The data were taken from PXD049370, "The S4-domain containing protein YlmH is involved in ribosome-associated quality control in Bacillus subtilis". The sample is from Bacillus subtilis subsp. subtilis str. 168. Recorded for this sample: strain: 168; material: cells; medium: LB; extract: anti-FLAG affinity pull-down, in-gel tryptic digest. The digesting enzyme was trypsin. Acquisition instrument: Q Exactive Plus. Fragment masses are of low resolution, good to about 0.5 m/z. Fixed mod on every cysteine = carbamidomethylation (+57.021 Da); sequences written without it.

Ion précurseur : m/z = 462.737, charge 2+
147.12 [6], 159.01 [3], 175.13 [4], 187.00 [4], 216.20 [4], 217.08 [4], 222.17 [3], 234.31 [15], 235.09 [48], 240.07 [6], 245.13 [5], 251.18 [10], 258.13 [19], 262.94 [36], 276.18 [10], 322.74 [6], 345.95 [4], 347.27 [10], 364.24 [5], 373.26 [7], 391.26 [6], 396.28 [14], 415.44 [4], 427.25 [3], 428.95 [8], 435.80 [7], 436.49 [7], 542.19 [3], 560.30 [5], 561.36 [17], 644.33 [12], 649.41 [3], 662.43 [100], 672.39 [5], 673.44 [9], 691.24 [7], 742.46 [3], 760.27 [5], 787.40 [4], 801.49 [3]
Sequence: DFTDVLSK
Reliability: confident
Alternatives: none in contention
PTMs: none
Formula: C41H65N9O15
Intensity explained: 68%
Labelled peaks:
y1 147.12
y2 234.31
y3 347.27
y5 561.36
y6 662.43
b2 262.94
b3 364.24
b6 691.24
y2-18 216.20
y2-17 217.08
y6-18 644.33
y7-18^2 396.28
b2-18 245.13
b5-18 560.30
b6-18 673.44
a2 235.09